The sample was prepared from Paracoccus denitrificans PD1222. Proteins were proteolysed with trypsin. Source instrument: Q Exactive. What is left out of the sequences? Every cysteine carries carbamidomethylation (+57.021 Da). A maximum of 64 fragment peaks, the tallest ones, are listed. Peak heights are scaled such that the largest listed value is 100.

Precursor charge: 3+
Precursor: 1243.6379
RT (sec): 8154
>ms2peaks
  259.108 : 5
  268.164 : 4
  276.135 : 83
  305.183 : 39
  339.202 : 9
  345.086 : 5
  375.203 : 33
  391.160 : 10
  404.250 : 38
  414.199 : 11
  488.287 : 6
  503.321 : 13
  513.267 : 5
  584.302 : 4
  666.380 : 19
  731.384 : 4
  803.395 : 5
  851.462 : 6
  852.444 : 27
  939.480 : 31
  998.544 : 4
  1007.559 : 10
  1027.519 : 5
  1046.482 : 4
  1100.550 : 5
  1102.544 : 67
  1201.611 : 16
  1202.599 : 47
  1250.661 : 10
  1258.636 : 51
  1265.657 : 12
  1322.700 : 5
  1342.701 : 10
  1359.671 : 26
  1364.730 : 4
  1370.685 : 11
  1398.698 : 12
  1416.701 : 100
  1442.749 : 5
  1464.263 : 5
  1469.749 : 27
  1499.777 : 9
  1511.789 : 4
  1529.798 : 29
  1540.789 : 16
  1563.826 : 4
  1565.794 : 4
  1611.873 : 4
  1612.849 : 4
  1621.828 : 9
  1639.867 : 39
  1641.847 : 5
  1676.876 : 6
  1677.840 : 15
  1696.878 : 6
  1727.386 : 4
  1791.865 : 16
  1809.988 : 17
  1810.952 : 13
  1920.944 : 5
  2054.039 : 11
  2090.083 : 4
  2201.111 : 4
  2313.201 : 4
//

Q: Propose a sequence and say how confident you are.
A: FQVLDEAGWRPAVAVGLQDFLGTGVYSGEYVVASK
Confidence: firm, 99%

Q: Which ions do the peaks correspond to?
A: 259.108 b2-NH3; 268.164 int(PAV); 276.135 b2; 305.183 y3; 339.202 int(PAVA); 375.203 b3; 391.160 int(QDF); 404.250 y4; 414.199 int(GLQD); 488.287 b4; 503.321 y5; 666.380 y6; 803.395 b7; 852.444 y8; 939.480 y9; 1046.482 b9; 1100.550 b20^2; 1102.544 y10; 1201.611 y11; 1202.599 b10; 1258.636 y12; 1359.671 y13; 1370.685 b12; 1398.698 y14-H2O; 1416.701 y14; 1469.749 b13; 1511.789 y15-H2O; 1529.798 y15; 1540.789 b14; 1563.826 y30^2; 1611.873 a15; 1621.828 b15-H2O; 1639.867 b15; 1676.876 y16; 1677.840 y32^2; 1696.878 b16; 1727.386 y33^2; 1791.865 y17; 1809.988 b17; 2090.083 y20; 2313.201 b21

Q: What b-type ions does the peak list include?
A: b2, b3, b4, b7, b9, b10, b12, b13, b14, b15, b16, b17, b20 and b21.

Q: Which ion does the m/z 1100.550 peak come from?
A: m/z: 1100.550 | Ion: b20^2 | Description: the first 20 residues (FQVLDEAGWRPAVAVGLQDF), charge 2+

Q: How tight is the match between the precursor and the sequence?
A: The m/z calculates to 1243.6368, so the error is +0.9 ppm.

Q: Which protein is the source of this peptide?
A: YjbH domain-containing protein (Pden_4134, A1B9K4), residues 116 to 150.